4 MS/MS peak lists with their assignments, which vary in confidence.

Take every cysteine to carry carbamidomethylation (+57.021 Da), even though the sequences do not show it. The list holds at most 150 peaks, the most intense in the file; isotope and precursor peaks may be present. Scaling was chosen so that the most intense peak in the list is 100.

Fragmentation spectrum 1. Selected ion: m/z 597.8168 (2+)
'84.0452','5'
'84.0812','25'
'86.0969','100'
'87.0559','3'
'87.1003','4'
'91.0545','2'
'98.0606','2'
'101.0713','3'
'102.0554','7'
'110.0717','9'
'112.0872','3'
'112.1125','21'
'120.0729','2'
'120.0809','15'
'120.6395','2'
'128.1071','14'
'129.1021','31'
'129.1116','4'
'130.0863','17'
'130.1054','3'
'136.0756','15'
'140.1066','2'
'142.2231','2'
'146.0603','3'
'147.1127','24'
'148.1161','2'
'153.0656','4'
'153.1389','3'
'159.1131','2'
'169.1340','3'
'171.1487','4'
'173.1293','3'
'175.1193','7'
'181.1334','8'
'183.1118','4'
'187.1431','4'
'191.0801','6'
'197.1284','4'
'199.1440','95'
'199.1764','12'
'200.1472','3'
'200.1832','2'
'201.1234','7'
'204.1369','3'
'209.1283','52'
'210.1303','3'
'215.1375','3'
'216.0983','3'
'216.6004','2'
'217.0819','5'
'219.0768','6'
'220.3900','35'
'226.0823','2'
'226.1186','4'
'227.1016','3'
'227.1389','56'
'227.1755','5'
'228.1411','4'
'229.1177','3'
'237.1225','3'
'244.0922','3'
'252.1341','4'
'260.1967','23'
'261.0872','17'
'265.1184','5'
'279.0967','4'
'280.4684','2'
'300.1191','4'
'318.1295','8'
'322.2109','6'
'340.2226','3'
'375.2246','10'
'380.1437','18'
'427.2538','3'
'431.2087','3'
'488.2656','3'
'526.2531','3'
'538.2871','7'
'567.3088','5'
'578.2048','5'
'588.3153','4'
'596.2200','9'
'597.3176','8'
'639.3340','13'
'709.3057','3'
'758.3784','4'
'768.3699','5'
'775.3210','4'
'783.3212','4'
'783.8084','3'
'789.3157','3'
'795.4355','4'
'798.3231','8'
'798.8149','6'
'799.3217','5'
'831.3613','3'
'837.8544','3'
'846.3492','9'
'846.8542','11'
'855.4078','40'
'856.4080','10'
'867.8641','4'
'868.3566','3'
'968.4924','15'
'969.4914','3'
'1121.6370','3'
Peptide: (+26)-LSISETYDLK (fairly high)
Explained intensity: 67%
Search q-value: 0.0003
Organism: Bos taurus
Assignments:
- imm. L/I, 86.0969
- a(2), 199.1440
- b(2), 227.1389
- b(2)-H2O, 209.1283
- y(7), 855.4078
- y(1)-H2O, 129.1021
- imm. K-NH3, 84.0812
- y(1), 147.1127
- y(2), 260.1967
- a(1), 112.1125
- int. TYD, 380.1437
- y(1)-NH3, 130.0863
- imm. Y, 136.0756
- y(8), 968.4924
- y(5), 639.3340
- y(3), 375.2246
- y(7) isotope, 856.4080
- int. SET, 318.1295
- int. SI, 201.1234
- imm. E, 102.0554
- y(4), 538.2871
- b(3)-H2O, 322.2109
- y(6), 768.3699
- int. TY, 265.1184
- imm. E-H2O, 84.0452
- int. SE, 217.0819
- int. SET-H2O, 300.1191
- int. YD, 279.0967
- int. SI-H2O, 183.1118
- imm. L/I isotope, 87.1003
- b(2) isotope, 228.1411
- int. DL, 229.1177
- b(3), 340.2226
- int. SI-CO, 173.1293
- y(8) isotope, 969.4914
- a(2) isotope, 200.1472
- y(1)-H2O isotope, 130.1054
- b(2)-H2O isotope, 210.1303
- b(4), 427.2538
- int. TY-CO, 237.1225
- b(1), 140.1066
- y(1) isotope, 148.1161

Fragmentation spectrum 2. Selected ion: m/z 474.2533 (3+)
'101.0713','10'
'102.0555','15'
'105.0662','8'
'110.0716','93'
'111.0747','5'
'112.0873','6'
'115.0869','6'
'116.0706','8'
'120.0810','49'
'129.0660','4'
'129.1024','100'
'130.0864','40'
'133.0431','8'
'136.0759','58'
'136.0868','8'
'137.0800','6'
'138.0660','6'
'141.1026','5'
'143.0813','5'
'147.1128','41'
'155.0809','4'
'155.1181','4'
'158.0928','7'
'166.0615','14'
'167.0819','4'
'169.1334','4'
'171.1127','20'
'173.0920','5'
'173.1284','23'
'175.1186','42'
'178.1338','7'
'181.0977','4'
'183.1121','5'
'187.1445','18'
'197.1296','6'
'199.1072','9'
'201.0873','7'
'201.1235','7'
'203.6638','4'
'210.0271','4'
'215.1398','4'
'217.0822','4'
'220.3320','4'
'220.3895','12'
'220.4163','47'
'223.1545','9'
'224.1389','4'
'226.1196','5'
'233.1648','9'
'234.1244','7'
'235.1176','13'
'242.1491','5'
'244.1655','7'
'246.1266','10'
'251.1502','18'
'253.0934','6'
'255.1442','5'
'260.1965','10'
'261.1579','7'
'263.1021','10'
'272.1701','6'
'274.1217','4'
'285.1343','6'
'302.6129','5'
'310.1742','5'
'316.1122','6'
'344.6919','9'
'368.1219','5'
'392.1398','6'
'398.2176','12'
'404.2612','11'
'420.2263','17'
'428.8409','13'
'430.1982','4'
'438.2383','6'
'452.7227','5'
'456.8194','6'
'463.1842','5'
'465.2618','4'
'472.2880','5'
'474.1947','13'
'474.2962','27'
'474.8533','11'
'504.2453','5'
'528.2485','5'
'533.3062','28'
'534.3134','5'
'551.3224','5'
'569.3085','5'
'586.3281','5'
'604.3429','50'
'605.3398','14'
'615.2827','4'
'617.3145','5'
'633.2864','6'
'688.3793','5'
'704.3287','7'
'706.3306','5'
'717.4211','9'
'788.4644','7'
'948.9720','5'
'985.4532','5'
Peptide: (ac)-AKFDEAIAETKR (medium)
Assignments:
- y(5), 604.3429
- imm. F, 120.0810
- y(1), 175.1186
- y(4), 533.3062
- imm. E, 102.0555
- y(3), 404.2612
- y(6), 717.4211
- b(6), 704.3287
- y(7), 788.4644
- y(1)-NH3, 158.0928
- imm. R-NH3, 112.0873
- int. DEA, 316.1122
- b(5), 633.2864
- b(2), 242.1491
- y(4) isotope, 534.3134
- y(5)-H2O, 586.3281
- int. FDEA, 463.1842
- b(4), 504.2453
- b(5)-H2O, 615.2827
- b(2)-H2O, 224.1389

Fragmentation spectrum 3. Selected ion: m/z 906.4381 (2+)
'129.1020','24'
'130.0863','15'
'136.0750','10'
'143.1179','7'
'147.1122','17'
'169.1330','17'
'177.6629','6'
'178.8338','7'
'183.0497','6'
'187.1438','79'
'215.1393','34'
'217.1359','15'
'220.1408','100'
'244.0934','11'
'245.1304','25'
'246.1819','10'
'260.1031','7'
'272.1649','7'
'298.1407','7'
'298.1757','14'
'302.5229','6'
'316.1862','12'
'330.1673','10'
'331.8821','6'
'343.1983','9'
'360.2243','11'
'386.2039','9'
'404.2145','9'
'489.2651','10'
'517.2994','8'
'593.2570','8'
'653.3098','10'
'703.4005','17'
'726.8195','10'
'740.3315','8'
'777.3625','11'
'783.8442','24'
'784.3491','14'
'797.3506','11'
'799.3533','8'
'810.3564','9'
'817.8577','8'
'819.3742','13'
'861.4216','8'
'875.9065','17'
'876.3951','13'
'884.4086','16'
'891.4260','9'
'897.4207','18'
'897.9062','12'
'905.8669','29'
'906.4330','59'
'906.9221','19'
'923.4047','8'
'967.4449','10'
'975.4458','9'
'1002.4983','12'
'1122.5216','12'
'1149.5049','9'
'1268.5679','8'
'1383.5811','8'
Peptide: TITLDVEPSDTIENVK plus a potassium ion in place of a proton (+37.956 Da), site not determined (fairly high)
Assignments:
- a(2), 187.1438
- prec++, 906.4330
- b(2), 215.1393
- y(1)-H2O, 129.1020
- prec-H2O++, 897.4207
- y(1), 147.1122
- y(6), 703.4005
- y(1)-NH3, 130.0863
- b(3)-H2O, 298.1757
- y(9), 1002.4983
- prec-NH3++, 897.9062
- b(3), 316.1862
- y(3), 360.2243
- y(2), 246.1819
- y(4), 489.2651
- int. TLD, 330.1673
- b(7), 810.3564
- y(3)-NH3, 343.1983
- y(12), 1383.5811
- y(13)-NH3++, 740.3315
- y(14)++, 799.3533
- y(11), 1268.5679

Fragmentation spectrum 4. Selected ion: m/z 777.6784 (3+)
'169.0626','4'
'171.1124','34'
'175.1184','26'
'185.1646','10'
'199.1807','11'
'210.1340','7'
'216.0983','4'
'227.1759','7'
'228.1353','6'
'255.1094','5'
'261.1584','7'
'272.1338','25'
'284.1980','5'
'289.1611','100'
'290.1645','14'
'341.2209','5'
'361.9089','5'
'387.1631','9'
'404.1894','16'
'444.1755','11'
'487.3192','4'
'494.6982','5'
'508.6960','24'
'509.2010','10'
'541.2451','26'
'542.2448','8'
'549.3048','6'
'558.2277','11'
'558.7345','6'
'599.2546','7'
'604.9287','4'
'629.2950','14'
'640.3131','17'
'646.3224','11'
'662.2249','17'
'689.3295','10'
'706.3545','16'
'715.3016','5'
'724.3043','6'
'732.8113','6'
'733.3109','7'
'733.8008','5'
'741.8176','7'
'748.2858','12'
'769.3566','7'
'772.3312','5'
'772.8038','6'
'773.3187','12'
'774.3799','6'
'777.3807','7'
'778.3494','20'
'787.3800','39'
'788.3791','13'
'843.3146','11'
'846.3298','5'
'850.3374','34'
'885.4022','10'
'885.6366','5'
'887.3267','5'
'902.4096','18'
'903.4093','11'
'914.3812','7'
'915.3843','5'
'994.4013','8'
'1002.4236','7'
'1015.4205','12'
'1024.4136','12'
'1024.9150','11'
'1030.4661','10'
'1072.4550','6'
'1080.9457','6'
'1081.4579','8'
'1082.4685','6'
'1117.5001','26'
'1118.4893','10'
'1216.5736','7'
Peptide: GILGYTEDEVVSQDFVHDNR and a calcium ion in place of two protons (+37.947 Da), position not fixed by the fragments (fairly high)
Organism: Plasmodium falciparum
Assignments:
- y(2), 289.1611
- y(6), 787.3800
- b(2), 171.1124
- y(9), 1117.5001
- y(4), 541.2451
- y(1), 175.1184
- y(2)-NH3, 272.1338
- y(7), 902.4096
- y(5), 640.3131
- y(3), 404.1894
- y(2) isotope, 290.1645
- y(6) isotope, 788.3791
- y(17)-H2O++, 1015.4205
- y(17)++, 1024.4136
- y(7) isotope, 903.4093
- y(17)++ isotope, 1024.9150
- int. IL-CO, 199.1807
- y(8), 1030.4661
- y(3)-NH3, 387.1631
- y(4) isotope, 542.2448
- y(10), 1216.5736
- y(15)++, 914.3812
- int. IL, 227.1759
- y(18)++, 1080.9457
- y(18)-NH3++, 1072.4550
- b(7), 772.3312
- b(8), 887.3267
- b(4), 341.2209
- b(3), 284.1980
- int. SQ, 216.0983

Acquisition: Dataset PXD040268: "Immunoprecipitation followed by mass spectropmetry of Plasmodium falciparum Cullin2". Source species: Plasmodium falciparum 3D7. Saponin-isolated parasites lysed in NP-40 buffer, anti-HA immunoprecipitation with protein A/G beads, SDS elution, in-gel stacking, trypsin digestion; LC-MS/MS on Q Exactive HF with HCD fragmentation. Digest: trypsin. MS2 spectra: HCD, acquired on Q Exactive HF.